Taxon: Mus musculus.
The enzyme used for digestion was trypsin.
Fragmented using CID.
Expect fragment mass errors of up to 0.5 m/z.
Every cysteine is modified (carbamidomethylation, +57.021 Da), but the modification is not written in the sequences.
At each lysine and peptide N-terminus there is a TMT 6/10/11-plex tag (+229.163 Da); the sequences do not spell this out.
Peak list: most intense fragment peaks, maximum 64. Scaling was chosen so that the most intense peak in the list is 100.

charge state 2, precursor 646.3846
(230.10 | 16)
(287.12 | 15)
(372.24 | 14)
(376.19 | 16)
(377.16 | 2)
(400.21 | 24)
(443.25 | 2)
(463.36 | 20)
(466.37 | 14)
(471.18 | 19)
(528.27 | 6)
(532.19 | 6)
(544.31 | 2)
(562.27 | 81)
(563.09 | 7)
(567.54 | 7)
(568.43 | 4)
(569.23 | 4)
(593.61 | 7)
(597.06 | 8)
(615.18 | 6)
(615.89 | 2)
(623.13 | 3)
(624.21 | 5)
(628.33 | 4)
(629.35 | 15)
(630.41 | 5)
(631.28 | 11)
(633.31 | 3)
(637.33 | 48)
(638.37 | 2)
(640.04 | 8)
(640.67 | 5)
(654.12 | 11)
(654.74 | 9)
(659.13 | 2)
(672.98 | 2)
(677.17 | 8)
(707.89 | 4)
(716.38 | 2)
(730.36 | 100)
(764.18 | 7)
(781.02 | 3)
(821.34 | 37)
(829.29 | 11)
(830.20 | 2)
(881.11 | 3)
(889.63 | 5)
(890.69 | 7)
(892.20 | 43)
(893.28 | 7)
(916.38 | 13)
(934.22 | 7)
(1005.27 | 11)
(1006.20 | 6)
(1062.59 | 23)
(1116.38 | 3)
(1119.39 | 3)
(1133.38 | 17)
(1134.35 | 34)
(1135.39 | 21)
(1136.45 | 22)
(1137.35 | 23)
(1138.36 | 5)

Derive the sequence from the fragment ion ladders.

The precursor m/z of 646.3846 at charge 2+ translates to a neutral mass of 1290.755 Da.

Series: y; read from: C-terminus; start: water plus a proton (19.018):
y1 376.19: +357.17 = K(+229.16)
y2 463.36: +87.17 = S
y3 562.27: +98.91 = V
y4 677.17: +114.90 = D
y6 821.34: +144.17 = possibly G + S (order not shown)
y7 892.20: +70.86 = A
Step from the last y ion to MH+: 399.56 = possibly A + V, or G + L/I, after taking off the terminal +229.16 (order not shown)

b series, N-terminal end first, starting from the mass of a proton (1.007):
b1 287.12: +286.11 = G with the terminal +229.16
b2 400.21: +113.09 = L/I
b3 471.18: +70.97 = A
b4 528.27: +57.09 = G
b5 615.18: +86.91 = S
b6 730.36: +115.18 = D
b7 829.29: +98.93 = V
b8 916.38: +87.09 = S
From the last b ion up to MH+ less water: 357.37 = K(+229.16)

The matched peptide reads GIAGSDVSK and has a calculated mass of 1290.755 Da. Caveat: nothing in these steps tells L from I.

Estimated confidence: very high, 99%
Labelled peaks: b1+ at 287.12 | a2+ at 372.24 | y1+ at 376.19 | y1+ M+1 at 377.16 | b2+ at 400.21 | a3+ at 443.25 | y2+ at 463.36 | b3+ at 471.18 | b4+ at 528.27 | y3-H2O+ at 544.31 | y3+ at 562.27 | y3+ M+1 at 563.09 | b5+ at 615.18 | precursor-H2O++ at 637.33 | y4+ at 677.17 | b6+ at 730.36 | y6+ at 821.34 | b7+ at 829.29 | b7+ M+1 at 830.20 | y7+ at 892.20 | y7+ M+1 at 893.28 | b8+ at 916.38